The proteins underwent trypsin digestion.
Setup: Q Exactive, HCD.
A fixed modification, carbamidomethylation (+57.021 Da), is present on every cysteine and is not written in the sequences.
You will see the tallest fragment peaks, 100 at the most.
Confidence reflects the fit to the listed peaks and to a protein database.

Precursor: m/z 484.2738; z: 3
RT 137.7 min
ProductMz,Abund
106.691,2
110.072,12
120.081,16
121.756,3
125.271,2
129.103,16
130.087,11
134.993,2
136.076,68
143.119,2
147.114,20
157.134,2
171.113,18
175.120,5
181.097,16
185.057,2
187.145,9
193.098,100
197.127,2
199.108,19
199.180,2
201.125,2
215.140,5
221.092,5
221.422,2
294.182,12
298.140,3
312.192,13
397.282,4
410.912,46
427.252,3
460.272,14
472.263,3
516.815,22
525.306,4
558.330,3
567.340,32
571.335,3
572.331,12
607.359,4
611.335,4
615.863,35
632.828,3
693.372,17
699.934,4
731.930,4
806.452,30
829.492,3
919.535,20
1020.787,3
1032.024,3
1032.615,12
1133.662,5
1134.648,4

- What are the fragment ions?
  193.10 → a2
136.08 → immonium Y
410.91 → y11^3+
615.86 → y11^2+
567.34 → y10^2+
806.45 → y7
516.82 → y9^2+
919.54 → y8
147.11 → y1
199.11 → int PT
171.11 → int PT-CO
693.37 → y6
129.10 → y1-H2O
181.10 → int PT-H2O
120.08 → immonium F
460.27 → y8^2+
312.19 → int PTL
294.18 → int PTL-H2O
1032.62 → y9
130.09 → y1-NH3
187.15 → int TL-CO
221.09 → b2
1133.66 → y10
215.14 → int TL
607.36 → y11-NH3^2+
558.33 → y10-H2O^2+
197.13 → int TL-H2O

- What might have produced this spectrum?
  {"GYPTLLLFRGGEK": "very high, 99%"}